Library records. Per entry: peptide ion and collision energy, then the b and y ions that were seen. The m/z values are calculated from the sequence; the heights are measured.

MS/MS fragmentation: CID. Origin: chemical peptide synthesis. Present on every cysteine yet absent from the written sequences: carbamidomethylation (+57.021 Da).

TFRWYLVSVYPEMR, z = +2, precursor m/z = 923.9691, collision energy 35
(306.159, 46) = y2
(405.224, 17) = b3
(435.202, 3) = y3
(441.213, 2) = y7++
(483.763, 3) = b7++
(527.279, 2) = b8++
(532.255, 18) = y4
(547.289, 5) = y9++
(591.304, 18) = b4
(658.345, 3) = b10++
(695.318, 30) = y5
(754.367, 28) = b5
(771.393, 5) = b12++
(794.387, 17) = y6
(799.911, 11) = y12++
(836.913, 13) = b13++
(867.451, 21) = b6
(873.445, 13) = y13++
(881.419, 70) = y7
(966.520, 23) = b7
(980.487, 37) = y8
(1053.552, 11) = b8
(1093.571, 30) = y9
(1152.620, 23) = b9
(1256.634, 33) = y10
(1315.683, 53) = b10
(1412.736, 2) = b11
(1442.714, 49) = y11
(1541.779, 100) = b12
(1598.815, 1) = y12
(1672.819, 18) = b13

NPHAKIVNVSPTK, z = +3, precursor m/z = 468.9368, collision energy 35
(147.113, 5) = y1
(173.110, 1) = y3++
(175.085, 2) = b3++
(210.603, 1) = b4++
(212.103, 7) = b2
(216.626, 1) = y4++
(248.160, 1) = y2
(266.160, 1) = y5++
(323.182, 2) = y6++
(331.193, 9) = b6++
(345.213, 5) = y3
(349.162, 2) = b3
(372.716, 7) = y7++
(380.727, 8) = b7++
(420.199, 6) = b4
(429.258, 6) = y8++
(432.245, 21) = y4
(437.748, 6) = b8++
(487.283, 5) = b9++
(493.306, 5) = y9++
(528.824, 34) = y10++
(531.314, 10) = y5
(548.294, 3) = b5
(579.325, 3) = b11++
(597.354, 100) = y11++
(629.849, 18) = b12++
(645.357, 21) = y6
(661.378, 3) = b6
(744.425, 4) = y7
(760.446, 1) = b7
(857.509, 2) = y8
(973.558, 1) = b9
(985.604, 1) = y9
(1060.590, 1) = b10

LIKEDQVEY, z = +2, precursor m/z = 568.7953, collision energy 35
(182.081, 29) = y1
(227.175, 19) = b2
(300.174, 1) = b5++
(311.124, 19) = y2
(355.270, 7) = b3
(364.203, 1) = b6++
(410.192, 12) = y3
(413.737, 8) = b7++
(455.711, 6) = y7++
(478.258, 74) = b8++
(484.313, 7) = b4
(512.253, 1) = y8++
(538.251, 8) = y4
(599.340, 14) = b5
(653.278, 3) = y5
(727.398, 29) = b6
(782.320, 13) = y6
(826.467, 88) = b7
(910.415, 73) = y7
(955.509, 100) = b8
(1023.499, 2) = y8

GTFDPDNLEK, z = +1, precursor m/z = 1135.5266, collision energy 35
(389.239, 1) = y3
(421.172, 1) = b4
(503.282, 15) = y4
(518.225, 1) = b5
(618.309, 1) = y5
(633.251, 1) = b6
(715.362, 100) = y6
(747.294, 2) = b7
(830.389, 4) = y7
(860.378, 7) = b8
(977.457, 3) = y8
(989.421, 9) = b9
(1078.505, 1) = y9

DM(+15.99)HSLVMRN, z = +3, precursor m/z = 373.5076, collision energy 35
(200.568, 1) = b3++
(244.084, 1) = b4++
(300.626, 5) = b5++
(316.681, 1) = y5++
(360.197, 1) = y6++
(400.129, 2) = b3
(420.202, 100) = y3
(428.727, 8) = y7++
(487.161, 5) = b4
(493.731, 3) = b8++
(502.244, 5) = y8++
(519.271, 44) = y4
(600.245, 27) = b5
(632.355, 1) = y5
(699.313, 3) = b6
(719.387, 1) = y6
(830.354, 1) = b7
(986.455, 1) = b8

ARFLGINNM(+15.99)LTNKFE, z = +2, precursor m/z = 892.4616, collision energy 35
(295.129, 2) = y2
(375.214, 7) = b3
(423.224, 7) = y3
(443.748, 2) = b8++
(488.298, 21) = b4
(506.742, 1) = y8++
(517.266, 6) = b9++
(537.267, 3) = y4
(545.319, 8) = b5
(620.306, 3) = y10++
(624.332, 3) = b11++
(638.314, 8) = y5
(658.404, 27) = b6
(681.353, 7) = b12++
(705.358, 5) = y12++
(745.401, 95) = b13++
(751.398, 11) = y6
(772.446, 27) = b7
(778.893, 23) = y13++
(818.935, 100) = b14++
(856.943, 27) = y14++
(886.489, 5) = b8
(898.434, 2) = y7
(1012.477, 6) = y8
(1033.525, 8) = b9
(1126.520, 8) = y9
(1146.609, 23) = b10
(1239.604, 2) = y10
(1247.656, 14) = b11
(1296.625, 11) = y11
(1361.699, 11) = b12
(1409.709, 3) = y12
(1489.794, 4) = b13
(1556.778, 2) = y13
(1636.863, 1) = b14

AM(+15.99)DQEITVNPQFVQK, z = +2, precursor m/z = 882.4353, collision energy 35
(430.735, 1) = y7++
(530.793, 1) = y9++
(587.335, 1) = y10++
(649.367, 2) = y5
(651.856, 1) = y11++
(860.462, 100) = y7
(904.408, 23) = b8
(959.531, 23) = y8
(1018.451, 19) = b9
(1060.579, 70) = y9
(1115.504, 1) = b10
(1173.663, 23) = y10
(1243.562, 4) = b11
(1302.705, 9) = y11
(1390.631, 6) = b12
(1430.764, 2) = y12
(1489.699, 6) = b13
(1545.791, 4) = y13
(1617.758, 4) = b14

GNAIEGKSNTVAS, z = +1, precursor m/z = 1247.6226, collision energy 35
(485.235, 2) = b5
(542.257, 2) = b6
(578.278, 1) = y6
(670.352, 14) = b7
(706.373, 9) = y7
(757.384, 15) = b8
(763.394, 23) = y8
(871.427, 19) = b9
(892.437, 21) = y9
(972.474, 25) = b10
(1005.521, 6) = y10
(1071.543, 91) = b11
(1076.558, 9) = y11
(1142.580, 100) = b12
(1190.601, 1) = y12

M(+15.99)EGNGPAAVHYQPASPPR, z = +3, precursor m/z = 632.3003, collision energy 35
(185.116, 1) = y3++
(228.632, 1) = y4++
(264.150, 1) = y5++
(272.172, 1) = y2
(277.085, 13) = b2
(312.677, 5) = y6++
(334.107, 6) = b3
(369.224, 8) = y3
(376.706, 1) = y7++
(448.150, 15) = b4
(456.257, 6) = y4
(458.238, 2) = y8++
(490.716, 4) = b10++
(505.171, 7) = b5
(526.767, 18) = y9++
(527.294, 18) = y5
(572.248, 6) = b11++
(576.301, 23) = y10++
(602.224, 2) = b6
(611.820, 26) = y11++
(624.346, 44) = y6
(647.339, 3) = y12++
(673.261, 1) = b7
(684.804, 1) = b13++
(695.865, 50) = y13++
(720.322, 2) = b14++
(724.376, 88) = y14++
(744.298, 2) = b8
(752.405, 9) = y7
(763.838, 5) = b15++
(781.397, 32) = y15++
(809.908, 100) = y16++
(812.365, 2) = b16++
(843.367, 2) = b9
(874.429, 9) = y17++
(915.468, 10) = y8
(980.425, 1) = b10
(1052.527, 4) = y9
(1143.489, 1) = b11
(1151.596, 1) = y10
(1222.633, 1) = y11
(1271.547, 1) = b12
(1293.670, 1) = y12

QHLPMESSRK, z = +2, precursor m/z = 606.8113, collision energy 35
(266.125, 1) = b2
(303.214, 2) = y2
(304.155, 4) = b5++
(369.184, 5) = y6++
(379.209, 3) = b3
(390.246, 9) = y3
(412.192, 7) = b7++
(417.711, 6) = y7++
(455.708, 12) = b8++
(474.253, 26) = y8++
(476.262, 54) = b4
(477.278, 9) = y4
(533.759, 17) = b9++
(606.321, 1) = y5
(607.302, 1) = b5
(736.345, 53) = b6
(737.361, 26) = y6
(823.377, 100) = b7
(834.414, 5) = y7
(910.409, 4) = b8
(947.498, 20) = y8
(1066.510, 16) = b9
(1084.557, 11) = y9

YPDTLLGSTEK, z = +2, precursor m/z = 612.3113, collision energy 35
(261.123, 7) = b2
(261.132, 7) = y5++
(276.155, 1) = y2
(374.216, 1) = y7++
(376.150, 10) = b3
(377.203, 5) = y3
(424.740, 1) = y8++
(464.235, 6) = y4
(477.198, 6) = b4
(482.253, 1) = y9++
(521.257, 62) = y5
(530.780, 100) = y10++
(590.282, 13) = b5
(634.341, 42) = y6
(703.366, 14) = b6
(747.425, 22) = y7
(760.388, 4) = b7
(847.420, 1) = b8
(848.472, 26) = y8
(948.467, 1) = b9
(963.499, 52) = y9
(1060.552, 20) = y10
(1077.510, 4) = b10

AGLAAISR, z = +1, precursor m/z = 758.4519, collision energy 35
(242.150, 14) = b3
(262.151, 8) = y2
(313.187, 24) = b4
(375.235, 7) = y3
(384.224, 100) = b5
(446.272, 13) = y4
(497.308, 40) = b6
(517.309, 11) = y5
(584.340, 12) = b7
(630.393, 13) = y6
(687.415, 6) = y7